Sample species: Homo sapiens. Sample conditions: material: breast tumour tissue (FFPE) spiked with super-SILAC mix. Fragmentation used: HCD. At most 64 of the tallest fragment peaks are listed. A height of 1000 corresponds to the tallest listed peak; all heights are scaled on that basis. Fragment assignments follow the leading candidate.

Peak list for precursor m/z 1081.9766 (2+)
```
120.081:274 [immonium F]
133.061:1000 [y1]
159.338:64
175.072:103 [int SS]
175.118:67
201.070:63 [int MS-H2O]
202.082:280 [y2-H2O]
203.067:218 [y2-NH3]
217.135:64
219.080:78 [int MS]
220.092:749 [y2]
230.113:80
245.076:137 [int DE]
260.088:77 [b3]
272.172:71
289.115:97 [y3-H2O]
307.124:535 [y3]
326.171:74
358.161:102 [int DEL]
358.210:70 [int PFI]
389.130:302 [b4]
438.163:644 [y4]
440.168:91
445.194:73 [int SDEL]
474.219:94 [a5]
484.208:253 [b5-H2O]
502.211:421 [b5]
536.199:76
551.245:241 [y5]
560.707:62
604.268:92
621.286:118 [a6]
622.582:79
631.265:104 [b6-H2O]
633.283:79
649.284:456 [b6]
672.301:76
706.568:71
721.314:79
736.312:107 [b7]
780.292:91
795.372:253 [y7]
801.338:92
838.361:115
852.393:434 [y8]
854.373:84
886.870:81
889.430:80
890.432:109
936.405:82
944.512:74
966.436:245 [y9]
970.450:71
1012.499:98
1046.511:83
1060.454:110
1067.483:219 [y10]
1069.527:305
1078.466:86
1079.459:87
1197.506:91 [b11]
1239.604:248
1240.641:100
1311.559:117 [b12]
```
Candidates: {"GSDELFSTC(cam)VTNGPFIMSSN": "99%"}
Molecular formula: C91H139N23O34S2
Calculated mass: 2161.9296 Da
Error: +4.2 ppm
Bond coverage: 14 of 19
Residues whose order the peaks leave open: G1-D3, T8-V10, P14-F15